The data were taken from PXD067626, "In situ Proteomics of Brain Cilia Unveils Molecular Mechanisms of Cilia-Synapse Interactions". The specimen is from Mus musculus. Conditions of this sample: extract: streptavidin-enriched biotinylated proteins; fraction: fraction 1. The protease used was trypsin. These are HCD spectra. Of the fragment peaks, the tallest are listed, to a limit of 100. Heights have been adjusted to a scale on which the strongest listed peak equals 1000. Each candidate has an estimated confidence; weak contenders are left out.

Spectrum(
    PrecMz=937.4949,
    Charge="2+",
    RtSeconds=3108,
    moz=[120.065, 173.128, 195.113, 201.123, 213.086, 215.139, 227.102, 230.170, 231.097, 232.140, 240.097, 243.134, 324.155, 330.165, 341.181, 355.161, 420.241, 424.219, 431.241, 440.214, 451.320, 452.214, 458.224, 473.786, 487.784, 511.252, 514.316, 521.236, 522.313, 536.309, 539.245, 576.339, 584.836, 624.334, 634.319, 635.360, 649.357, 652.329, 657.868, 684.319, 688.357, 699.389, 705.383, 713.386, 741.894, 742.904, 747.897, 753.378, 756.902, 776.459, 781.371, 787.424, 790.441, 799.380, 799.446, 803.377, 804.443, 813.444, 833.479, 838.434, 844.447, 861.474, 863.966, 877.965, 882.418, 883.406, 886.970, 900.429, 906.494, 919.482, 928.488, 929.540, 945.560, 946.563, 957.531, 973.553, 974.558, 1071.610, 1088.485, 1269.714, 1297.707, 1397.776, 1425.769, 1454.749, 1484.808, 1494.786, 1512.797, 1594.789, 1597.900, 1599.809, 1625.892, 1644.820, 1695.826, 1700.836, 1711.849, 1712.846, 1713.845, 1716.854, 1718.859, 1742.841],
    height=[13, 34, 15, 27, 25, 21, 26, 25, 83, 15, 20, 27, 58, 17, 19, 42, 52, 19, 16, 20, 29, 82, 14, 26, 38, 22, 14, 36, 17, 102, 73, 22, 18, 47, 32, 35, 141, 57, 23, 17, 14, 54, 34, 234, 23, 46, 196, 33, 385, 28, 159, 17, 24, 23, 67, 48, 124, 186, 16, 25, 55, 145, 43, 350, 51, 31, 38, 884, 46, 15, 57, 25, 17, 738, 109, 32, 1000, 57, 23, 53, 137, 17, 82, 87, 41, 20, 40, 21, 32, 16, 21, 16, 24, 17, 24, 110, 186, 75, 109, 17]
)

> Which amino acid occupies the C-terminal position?
Threonine, symbol T.

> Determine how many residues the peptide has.
14 residues in total.

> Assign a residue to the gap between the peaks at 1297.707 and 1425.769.
A residue mass of 128.059, that of glutamine (Q), matches the observed gap of 128.062.

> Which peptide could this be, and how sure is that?
* (+304.21)-DREVGIPPEQSLET (confidence 99%)

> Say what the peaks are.
120.065: y1
803.377: y7
900.429: y8
1454.749: y13
420.241: b1
576.339: b2
705.383: b3
861.474: b5
974.558: b6
1071.610: b7
536.309: b7++
584.836: b8++
1297.707: b9
649.357: b9++
1425.769: b10
713.386: b10++
1512.797: b11
756.902: b11++
1625.892: b12
813.444: b12++
877.965: b13++
231.097: y2-H2O
882.418: y8-H2O
883.406: y8-NH3
688.357: b3-NH3
787.424: b4-NH3
844.447: b5-NH3
957.531: b6-NH3
1494.786: b11-H2O
747.897: b11-H2O++
833.479: a5
946.563: a6
1269.714: a9
1397.776: a10
1484.808: a11
928.488: p-H2O++
173.128: int(SL-CO)
195.113: int(PP)
201.123: int(SL)
215.139: int(LE-CO)
227.102: int(PE)
243.134: int(LE)
324.155: int(PPE)
330.165: int(SLE)
355.161: int(PEQ)
452.214: int(PPEQ)
458.224: int(EQSL)
539.245: int(PPEQS)
652.329: int(PPEQSL)
684.319: int(PEQSLE)

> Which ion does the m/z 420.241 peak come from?
The peak at m/z 420.241 is assigned to b1, which represents the first residue (D), charge 1+.

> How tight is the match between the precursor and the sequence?
A theoretical m/z of 937.4950 puts the error at -0.1 ppm.